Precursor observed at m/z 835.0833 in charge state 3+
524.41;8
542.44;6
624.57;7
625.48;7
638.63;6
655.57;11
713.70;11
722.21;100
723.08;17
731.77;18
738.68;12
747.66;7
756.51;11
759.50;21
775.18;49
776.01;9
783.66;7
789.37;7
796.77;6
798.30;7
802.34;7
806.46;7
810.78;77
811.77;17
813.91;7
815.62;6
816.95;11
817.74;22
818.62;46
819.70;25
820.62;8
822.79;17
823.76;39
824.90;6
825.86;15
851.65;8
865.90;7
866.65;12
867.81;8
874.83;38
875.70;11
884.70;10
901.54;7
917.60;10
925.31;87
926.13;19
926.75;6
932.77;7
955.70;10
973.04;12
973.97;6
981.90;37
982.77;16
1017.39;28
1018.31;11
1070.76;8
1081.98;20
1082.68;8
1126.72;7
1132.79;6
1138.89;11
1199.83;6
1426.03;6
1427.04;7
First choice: EVLEALTQASPEAAANISEEM(ox)KR 90%
Modifications: oxidation on M21
Theoretical neutral mass: 2502.2272 Da
Precursor mass error: +0.4 ppm
Intensity explained: 38%
Bond coverage: 9 of 22
Observed mass: 2502.228 Da
What each peak is:
m/z 925.31: y17^2
m/z 810.78: y15^2
m/z 775.18: y14^2
m/z 874.83: y16^2
m/z 981.90: y18^2
m/z 1017.39: y19^2
m/z 1081.98: y20^2
m/z 731.77: y13^2
m/z 756.51: b7
m/z 955.70: b9
m/z 524.41: b5-18
m/z 798.30: b16^2
m/z 789.37: b16-18^2
m/z 542.44: b5

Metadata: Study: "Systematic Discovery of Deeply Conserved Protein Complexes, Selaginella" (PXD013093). Biological source: Selaginella moellendorffii. Sample conditions: run type: fraction series; material: green tissue; extract: native protein extract, size exclusion chromatography; fraction: SEC fraction 04. Digestion enzyme: trypsin. Run on Orbitrap Fusion Lumos. MS2 resolution: low (0.5 m/z tolerance).